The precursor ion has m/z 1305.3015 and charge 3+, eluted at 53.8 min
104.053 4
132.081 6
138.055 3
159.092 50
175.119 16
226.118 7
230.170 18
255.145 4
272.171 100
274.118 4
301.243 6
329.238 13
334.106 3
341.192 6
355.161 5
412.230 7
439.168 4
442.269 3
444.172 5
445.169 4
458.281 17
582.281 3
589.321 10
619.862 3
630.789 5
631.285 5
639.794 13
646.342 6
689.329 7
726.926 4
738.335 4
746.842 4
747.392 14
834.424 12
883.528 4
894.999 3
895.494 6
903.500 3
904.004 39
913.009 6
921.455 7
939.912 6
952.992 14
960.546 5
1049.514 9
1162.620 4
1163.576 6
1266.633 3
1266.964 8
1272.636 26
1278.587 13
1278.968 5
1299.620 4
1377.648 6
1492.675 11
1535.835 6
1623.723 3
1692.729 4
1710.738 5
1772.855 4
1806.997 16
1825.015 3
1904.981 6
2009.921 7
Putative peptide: (tmt)-VEMGTSSQNDVDMSWIPQETLNQINK(tmt)AS(ph)PR
Conf.: 99%
Elemental formula: C157[13C]8H268N43[15N]2O58PS2
Mass error: +0.9 ppm
Explained intensity: 82%
Cleavages seen: 17 of 29
Taxon: Mus musculus
Stretches of unproven order: N9-D10, W15-I16, P17-A27
Assignments:
mz,ion
175.12,y1+
272.17,y2+
439.17,y3+
1904.98,y14+
952.99,y14++
329.24,b1+
458.28,b2+
589.32,b3+
646.34,b4+
747.39,b5+
834.42,b6+
921.46,b7+
1049.51,b8+
1278.59,b10+
1377.65,b11+
1492.68,b12+
1623.72,b13+
1710.74,b14+
2009.92,b16+
255.15,y2-NH3+
341.19,y3-H3PO4+
412.23,y4-H3PO4+
883.53,y6-H3PO4+
442.27,y6-H3PO4++
619.86,y9-H3PO4++
726.93,y11-H3PO4++
1807.00,y14-H3PO4+
904.00,y14-H3PO4++
960.55,y15-H3PO4++
1162.62,y18-H3PO4++
1692.73,b14-H2O+
301.24,a1+
1272.64,p-H3PO4+++
1299.62,p-NH3+++
226.12,internal PQ
274.12,internal SW
334.11,internal DMS
355.16,internal PQE
444.17,internal NDVD
445.17,internal SQND
104.05,Imm-M
159.09,Imm-W
230.17,tag ion

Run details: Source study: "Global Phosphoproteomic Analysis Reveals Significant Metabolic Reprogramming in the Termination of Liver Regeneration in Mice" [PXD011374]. The sample was sourced from Mus musculus. Sample details: material: liver; extract: phosphopeptides (IMAC enrichment). The digesting enzyme was trypsin. Tandem mass spectra were obtained on Q Exactive Plus by means of HCD fragmentation.